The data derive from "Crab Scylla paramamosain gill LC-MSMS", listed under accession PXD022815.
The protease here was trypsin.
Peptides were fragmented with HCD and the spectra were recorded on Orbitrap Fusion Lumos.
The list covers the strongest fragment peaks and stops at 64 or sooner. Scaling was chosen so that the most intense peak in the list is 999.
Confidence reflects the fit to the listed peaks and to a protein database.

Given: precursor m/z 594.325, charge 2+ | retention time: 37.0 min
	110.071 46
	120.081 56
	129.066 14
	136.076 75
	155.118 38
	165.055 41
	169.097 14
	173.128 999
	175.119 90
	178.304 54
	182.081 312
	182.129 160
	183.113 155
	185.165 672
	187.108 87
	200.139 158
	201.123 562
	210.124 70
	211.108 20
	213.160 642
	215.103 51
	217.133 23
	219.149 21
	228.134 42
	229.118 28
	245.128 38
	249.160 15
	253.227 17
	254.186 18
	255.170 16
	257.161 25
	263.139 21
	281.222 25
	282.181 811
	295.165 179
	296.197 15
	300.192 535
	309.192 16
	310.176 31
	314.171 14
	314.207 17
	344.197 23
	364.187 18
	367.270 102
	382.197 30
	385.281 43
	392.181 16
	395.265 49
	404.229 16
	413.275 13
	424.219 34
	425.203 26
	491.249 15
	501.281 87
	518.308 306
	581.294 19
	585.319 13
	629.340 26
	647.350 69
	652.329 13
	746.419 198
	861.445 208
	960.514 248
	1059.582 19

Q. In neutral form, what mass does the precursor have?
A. A neutral mass of 1186.635 Da follows from (m/z − 1.00728) × 2.

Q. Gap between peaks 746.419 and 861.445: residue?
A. Delta = 115.026; match: aspartate (D) (residue mass 115.027).

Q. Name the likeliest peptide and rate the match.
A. QVVDVEPFVR (0.99)

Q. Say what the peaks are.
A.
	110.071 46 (none)
	120.081 56 (immonium F)
	129.066 14 (none)
	136.076 75 (none)
	155.118 38 (none)
	165.055 41 (none)
	169.097 14 (none)
	173.128 999 (none)
	175.119 90 (y1)
	178.304 54 (none)
	182.081 312 (none)
	182.129 160 (none)
	183.113 155 (none)
	185.165 672 (none)
	187.108 87 (none)
	200.139 158 (a2)
	201.123 562 (none)
	210.124 70 (b2-H2O)
	211.108 20 (b2-NH3)
	213.160 642 (none)
	215.103 51 (none)
	217.133 23 (none)
	219.149 21 (none)
	228.134 42 (b2)
	229.118 28 (none)
	245.128 38 (none)
	249.160 15 (none)
	253.227 17 (none)
	254.186 18 (none)
	255.170 16 (none)
	257.161 25 (y2-NH3)
	263.139 21 (none)
	281.222 25 (none)
	282.181 811 (none)
	295.165 179 (none)
	296.197 15 (none)
	300.192 535 (none)
	309.192 16 (b3-H2O)
	310.176 31 (b3-NH3)
	314.171 14 (internal VVD)
	314.207 17 (none)
	344.197 23 (internal PFV)
	364.187 18 (none)
	367.270 102 (none)
	382.197 30 (none)
	385.281 43 (none)
	392.181 16 (none)
	395.265 49 (none)
	404.229 16 (y3-NH3)
	413.275 13 (none)
	424.219 34 (b4-H2O)
	425.203 26 (b4-NH3)
	491.249 15 (none)
	501.281 87 (y4-NH3)
	518.308 306 (y4)
	581.294 19 (none)
	585.319 13 (parent-H2O^2)
	629.340 26 (y5-H2O)
	647.350 69 (y5)
	652.329 13 (b6-H2O)
	746.419 198 (y6)
	861.445 208 (y7)
	960.514 248 (y8)
	1059.582 19 (y9)

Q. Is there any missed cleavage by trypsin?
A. Count: 0.

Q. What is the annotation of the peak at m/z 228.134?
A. Ion: b2. m/z: 228.134. Corresponds to the first 2 residues (QV), charge 1+.

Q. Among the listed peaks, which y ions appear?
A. y1, y4, y5, y6, y7, y8 and y9.

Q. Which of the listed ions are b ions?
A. b2.